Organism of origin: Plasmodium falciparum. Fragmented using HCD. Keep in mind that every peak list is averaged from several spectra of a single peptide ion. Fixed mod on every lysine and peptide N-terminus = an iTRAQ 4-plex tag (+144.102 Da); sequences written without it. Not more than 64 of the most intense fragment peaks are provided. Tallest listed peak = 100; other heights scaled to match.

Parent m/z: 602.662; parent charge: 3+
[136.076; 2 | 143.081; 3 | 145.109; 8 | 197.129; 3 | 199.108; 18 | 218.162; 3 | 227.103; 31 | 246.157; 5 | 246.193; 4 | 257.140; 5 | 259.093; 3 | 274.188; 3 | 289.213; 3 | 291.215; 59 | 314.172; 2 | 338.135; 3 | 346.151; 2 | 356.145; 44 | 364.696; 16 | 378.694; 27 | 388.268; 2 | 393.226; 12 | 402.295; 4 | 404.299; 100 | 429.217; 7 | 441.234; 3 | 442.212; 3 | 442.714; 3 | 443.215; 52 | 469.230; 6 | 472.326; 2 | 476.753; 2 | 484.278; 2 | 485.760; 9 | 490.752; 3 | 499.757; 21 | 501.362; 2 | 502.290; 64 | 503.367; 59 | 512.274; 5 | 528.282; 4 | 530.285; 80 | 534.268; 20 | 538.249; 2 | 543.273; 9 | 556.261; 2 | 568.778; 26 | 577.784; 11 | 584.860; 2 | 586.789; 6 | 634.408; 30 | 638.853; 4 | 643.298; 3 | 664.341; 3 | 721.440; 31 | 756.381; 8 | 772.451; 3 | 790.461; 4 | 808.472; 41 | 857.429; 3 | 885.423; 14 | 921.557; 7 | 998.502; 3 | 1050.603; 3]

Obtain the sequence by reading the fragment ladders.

Converting the precursor at m/z 602.662 (3+) to neutral mass gives 1804.964 Da.

Reading from the C-terminal end, the y series starts at water plus a proton (19.018):
y1 291.215: +272.197 = K(+144.10)
y2 404.299: +113.084 = L/I
y3 503.367: +99.068 = V
y4 634.408: +131.041 = M
y5 721.440: +87.032 = S
y6 808.472: +87.032 = S
y7 921.557: +113.085 = L/I
y8 1050.603: +129.046 = E
Remainder from the last y ion to MH+: 755.37 = an open gap

Beginning at a proton (1.007), read the b ions from the N-terminus:
b1 246.157: +245.150 = T with the terminal +144.10
b2 393.226: +147.069 = F
b3 530.285: +137.059 = H
b5 756.381: +226.096 = maybe E + P; order not shown
b6 885.423: +129.042 = E
b7 998.502: +113.079 = L/I

These singly charged ions give only part of the sequence: TFH<226.096>ELSSMVLK. Mass does not tell L from I, so L stands for either.

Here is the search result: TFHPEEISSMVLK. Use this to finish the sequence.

226.096 Da is PE, whose residues add up to 226.095.
The peptide's calculated mass is 1804.964 Da.

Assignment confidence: very strong, 99%
Assigned peaks: {"y2": 404.299, "b3": 530.285, "a3": 502.290, "y3": 503.367, "y1": 291.215, "b6^2+": 443.215, "int PEE": 356.145, "y6": 808.472, "y5": 721.440, "int PE": 227.103, "y4": 634.408, "b5^2+": 378.694, "b7^2+": 499.757, "b8-H2O^2+": 534.268, "int PE-CO": 199.108, "b6": 885.423, "b2": 393.226, "b9-H2O^2+": 577.784, "b8^2+": 543.273, "b5": 756.381, "cleaved tag": 145.109, "y7": 921.557, "int PEEI": 469.230, "b9^2+": 586.789, "b1": 246.157, "b3-H2O": 512.274, "y10^2+": 638.853, "y6-H2O": 790.461, "y8": 1050.603, "b7-H2O^2+": 490.752, "int PEE-H2O": 338.135, "a1": 218.162, "int EE": 259.093, "a6": 857.429, "b7": 998.502, "y1-NH3": 274.188, "b10-H2O^2+": 643.298, "b4^2+": 314.172, "int PEEIS": 556.261}